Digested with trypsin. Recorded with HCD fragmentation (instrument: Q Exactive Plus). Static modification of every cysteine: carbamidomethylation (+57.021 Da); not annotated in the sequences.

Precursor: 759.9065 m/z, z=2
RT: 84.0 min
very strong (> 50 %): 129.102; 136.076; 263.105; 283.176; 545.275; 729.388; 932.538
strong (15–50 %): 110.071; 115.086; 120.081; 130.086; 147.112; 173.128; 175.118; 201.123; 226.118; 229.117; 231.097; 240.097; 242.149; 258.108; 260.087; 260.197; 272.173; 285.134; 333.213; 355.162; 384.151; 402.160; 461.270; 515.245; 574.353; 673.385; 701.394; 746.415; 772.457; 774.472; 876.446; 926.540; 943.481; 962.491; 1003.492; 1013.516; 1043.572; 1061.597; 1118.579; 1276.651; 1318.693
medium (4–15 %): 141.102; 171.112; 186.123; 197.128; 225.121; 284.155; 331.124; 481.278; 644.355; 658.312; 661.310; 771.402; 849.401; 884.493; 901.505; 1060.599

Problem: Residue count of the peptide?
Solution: Its length is 14 residues.

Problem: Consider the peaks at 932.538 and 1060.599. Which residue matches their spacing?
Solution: The interval measures 128.061 and matches glutamine (Q), residue mass 128.059.

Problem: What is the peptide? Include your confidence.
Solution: IDTEQGTSILQSVK 0.99

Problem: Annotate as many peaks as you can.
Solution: 129.10 = y1-H2O, 130.09 = y1-NH3, 147.11 = y1, 201.12 = a2, 229.12 = b2, 333.21 = y3, 461.27 = y4, 574.35 = y5, 774.47 = y7, 932.54 = y9, 1043.57 = y10-NH3, 1060.60 = y10, 1061.60 = y10 isotope

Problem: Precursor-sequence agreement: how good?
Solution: We calculate m/z 759.9041, so the error is +3.1 ppm.